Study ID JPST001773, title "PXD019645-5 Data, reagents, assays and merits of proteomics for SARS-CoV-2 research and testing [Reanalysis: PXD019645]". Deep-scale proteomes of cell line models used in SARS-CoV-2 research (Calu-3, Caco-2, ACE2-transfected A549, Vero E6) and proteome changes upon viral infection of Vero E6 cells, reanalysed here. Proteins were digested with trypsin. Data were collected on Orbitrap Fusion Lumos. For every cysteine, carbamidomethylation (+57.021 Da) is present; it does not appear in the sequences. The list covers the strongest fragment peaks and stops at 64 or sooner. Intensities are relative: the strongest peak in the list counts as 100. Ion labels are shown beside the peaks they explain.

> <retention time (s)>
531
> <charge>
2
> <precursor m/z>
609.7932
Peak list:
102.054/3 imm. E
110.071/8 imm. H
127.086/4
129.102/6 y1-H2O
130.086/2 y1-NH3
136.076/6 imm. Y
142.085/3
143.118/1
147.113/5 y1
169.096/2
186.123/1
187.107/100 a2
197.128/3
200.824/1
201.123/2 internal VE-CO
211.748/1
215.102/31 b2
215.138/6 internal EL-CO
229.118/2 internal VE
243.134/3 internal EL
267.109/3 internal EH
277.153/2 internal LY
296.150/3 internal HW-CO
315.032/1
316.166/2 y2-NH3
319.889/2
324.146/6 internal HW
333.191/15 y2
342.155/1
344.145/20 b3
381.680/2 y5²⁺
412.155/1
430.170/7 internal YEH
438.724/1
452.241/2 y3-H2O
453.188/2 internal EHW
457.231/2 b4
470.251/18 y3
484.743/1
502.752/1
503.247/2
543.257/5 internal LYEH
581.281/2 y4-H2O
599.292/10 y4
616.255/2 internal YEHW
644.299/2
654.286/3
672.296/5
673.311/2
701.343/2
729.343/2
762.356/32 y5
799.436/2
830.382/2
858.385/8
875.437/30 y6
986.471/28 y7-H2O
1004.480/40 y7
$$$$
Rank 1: DVELYEHWK
Est. probability: 99%
Lower-ranked matches: nothing close
PTMs: none
Calculated mass: 1217.5717 Da
Precursor mass error: +0.1 ppm
Measured neutral mass: 1217.572 Da
Order not shown by the fragments: D1-V2